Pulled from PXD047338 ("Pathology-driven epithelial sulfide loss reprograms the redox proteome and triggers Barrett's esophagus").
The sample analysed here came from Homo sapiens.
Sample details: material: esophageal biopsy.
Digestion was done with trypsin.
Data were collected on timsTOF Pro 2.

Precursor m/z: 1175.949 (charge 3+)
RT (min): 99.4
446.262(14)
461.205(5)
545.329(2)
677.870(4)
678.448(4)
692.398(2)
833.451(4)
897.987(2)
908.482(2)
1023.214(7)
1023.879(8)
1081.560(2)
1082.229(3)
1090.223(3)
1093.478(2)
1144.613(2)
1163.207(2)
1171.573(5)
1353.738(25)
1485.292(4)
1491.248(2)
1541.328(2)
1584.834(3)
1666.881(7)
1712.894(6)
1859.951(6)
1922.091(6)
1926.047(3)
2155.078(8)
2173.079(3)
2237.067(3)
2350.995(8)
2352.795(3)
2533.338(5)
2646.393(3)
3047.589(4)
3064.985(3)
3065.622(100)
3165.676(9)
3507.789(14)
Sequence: [-17.0265]-QTFTPPPQLQQQQVKQPSQPPPQEIFVPTTK (prob. 0.90)
Mods: cyclisation to pyroglutamate on the N-terminus
Chemical formula: C161H249N41O48
Matched intensity: 59%
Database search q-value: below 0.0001
From protein: Small proline-rich protein 3 (SPRR3, Q9UBC9)
Species: Homo sapiens
Order not shown by the fragments: Q1-T4, P5-Q8, Q10-Q16, P17-Q19, P20-I25, P28-K31
Explained peaks:
y_27: 3065.622
y_12: 1353.738
y_4: 446.262
b_19-H2O: 2155.078
y_22: 2533.338
b_4: 461.205
y_27-H2O: 3047.589
y_15 2+: 833.451
y_23: 2646.393
b_19: 2173.079
y_5: 545.329
b_26 2+: 1491.248
y_6: 692.398